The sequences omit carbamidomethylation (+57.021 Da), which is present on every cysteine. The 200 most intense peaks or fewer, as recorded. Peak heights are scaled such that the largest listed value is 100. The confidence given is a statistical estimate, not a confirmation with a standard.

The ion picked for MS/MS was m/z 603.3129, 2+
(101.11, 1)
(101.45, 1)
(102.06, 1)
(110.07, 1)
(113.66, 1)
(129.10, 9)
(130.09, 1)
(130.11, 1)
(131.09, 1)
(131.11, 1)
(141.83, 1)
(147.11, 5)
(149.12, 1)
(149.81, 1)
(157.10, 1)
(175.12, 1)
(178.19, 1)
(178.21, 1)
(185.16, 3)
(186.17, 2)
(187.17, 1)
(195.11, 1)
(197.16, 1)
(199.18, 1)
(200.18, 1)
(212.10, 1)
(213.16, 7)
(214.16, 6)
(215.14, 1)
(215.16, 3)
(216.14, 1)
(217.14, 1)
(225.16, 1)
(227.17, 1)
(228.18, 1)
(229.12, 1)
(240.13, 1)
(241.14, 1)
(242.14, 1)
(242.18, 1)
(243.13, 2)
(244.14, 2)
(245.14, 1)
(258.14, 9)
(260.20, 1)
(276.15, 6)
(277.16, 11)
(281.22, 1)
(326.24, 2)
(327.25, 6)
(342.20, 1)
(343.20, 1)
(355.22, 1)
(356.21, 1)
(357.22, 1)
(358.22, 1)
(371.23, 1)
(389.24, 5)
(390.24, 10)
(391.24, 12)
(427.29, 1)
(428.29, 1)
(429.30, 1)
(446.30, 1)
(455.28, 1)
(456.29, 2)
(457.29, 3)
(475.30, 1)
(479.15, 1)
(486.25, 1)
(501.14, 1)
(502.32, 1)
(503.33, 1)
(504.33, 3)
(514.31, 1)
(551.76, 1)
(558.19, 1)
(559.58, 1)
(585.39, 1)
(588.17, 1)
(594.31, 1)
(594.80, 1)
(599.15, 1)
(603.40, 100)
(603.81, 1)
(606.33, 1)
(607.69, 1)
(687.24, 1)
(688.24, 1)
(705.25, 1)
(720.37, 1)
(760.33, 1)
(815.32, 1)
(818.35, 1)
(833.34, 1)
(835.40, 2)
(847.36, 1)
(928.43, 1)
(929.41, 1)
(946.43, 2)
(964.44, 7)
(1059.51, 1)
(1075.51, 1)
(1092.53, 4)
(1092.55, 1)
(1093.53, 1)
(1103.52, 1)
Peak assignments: y1 (147.11), y2 (260.20), y4 (446.30), y5 (606.33), y6 (720.37), y7 (835.40), y8 (964.44), y9 (1092.53), b2 (242.18), b3 (371.23), b4 (486.25), b6 (760.33), b7 (847.36), b8 (946.43), b9 (1059.51), y1-H2O (129.10), y1-NH3 (130.09), y9-NH3 (1075.51), b2-NH3 (225.16), b8-H2O (928.43), b8-NH3 (929.41), precursor-H2O 2+ (594.31), precursor-NH3 2+ (594.80), immonium K (101.11), immonium E (102.06), y1-H2O isotope (130.11), y1-NH3 isotope (131.09), y1-H2O 2nd isotope (131.11), y9 isotope (1093.53)
Proposed peptides:
- LKEDNCSVLK (high)
Formula: C50H88N14O18S; Calculated monoisotopic mass: 1204.6122 Da; Explained intensity: 15%; Observed mass: 1204.611 Da; Stretches of unproven order: none

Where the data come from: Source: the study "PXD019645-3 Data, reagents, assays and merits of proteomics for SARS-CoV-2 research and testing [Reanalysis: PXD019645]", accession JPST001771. Cell lysates digested, peptides fractionated into many fractions (possibly stable isotope labelled), analysed by LC-MS/MS on an Orbitrap Fusion Lumos; reanalysed with MaxQuant. Sample conditions: material: cells. Proteolysis: trypsin. Recorded on Orbitrap Fusion Lumos.